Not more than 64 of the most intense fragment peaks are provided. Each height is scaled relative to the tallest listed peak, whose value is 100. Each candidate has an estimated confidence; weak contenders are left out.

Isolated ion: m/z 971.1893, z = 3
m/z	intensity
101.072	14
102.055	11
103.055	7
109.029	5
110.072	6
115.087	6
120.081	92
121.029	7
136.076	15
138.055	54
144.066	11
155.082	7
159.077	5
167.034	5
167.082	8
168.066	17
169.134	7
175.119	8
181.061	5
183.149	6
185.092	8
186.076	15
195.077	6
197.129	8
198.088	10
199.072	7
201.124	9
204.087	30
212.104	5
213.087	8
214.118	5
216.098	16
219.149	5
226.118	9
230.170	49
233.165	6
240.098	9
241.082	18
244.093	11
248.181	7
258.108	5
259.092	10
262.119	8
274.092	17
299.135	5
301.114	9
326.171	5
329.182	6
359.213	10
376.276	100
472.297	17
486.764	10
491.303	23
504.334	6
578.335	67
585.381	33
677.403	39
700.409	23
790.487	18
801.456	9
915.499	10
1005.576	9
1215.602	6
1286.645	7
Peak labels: 376.276 = y1, 491.303 = y2, 578.335 = y3, 677.403 = y4, 790.487 = y5, 1005.576 = y7, 359.213 = b1, 472.297 = b2, 585.381 = b3, 700.409 = b4, 801.456 = b5, 915.499 = b6, 1215.602 = b10, 1286.645 = b11, 198.088 = internal-TN-H2O, 201.124 = internal-LS, 214.118 = internal-VGG, 216.098 = internal-TN, 244.093 = internal-AGD, 262.119 = internal-GGF, 301.114 = internal-GAGD, 329.182 = internal-LSQ, 101.072 = immonium Q, 102.055 = immonium E, 120.081 = immonium F, 230.170 = intact tag
Proposed sequence: [+229.1629]-EIIDTNGAGDAFVGGFLSQLVSDK[+229.1629]
Chance of being right: 0.99
Precursor mass error: +2.8 ppm | Share of listed intensity explained: 62% | Species: Homo sapiens | Neutral mass: 2910.546 Da | Order not shown by the fragments: G7-D10, F12-L17, S18-Q19

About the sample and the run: Sample origin: Homo sapiens. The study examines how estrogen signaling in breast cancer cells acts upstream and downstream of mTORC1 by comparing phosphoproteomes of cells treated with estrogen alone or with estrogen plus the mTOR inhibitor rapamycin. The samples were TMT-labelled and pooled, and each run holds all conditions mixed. Sample details: strain: MCF-7; material: cells; mixed conditions: estrogen; estrogen plus rapamycin. Tandem mass spectra were obtained on Q Exactive.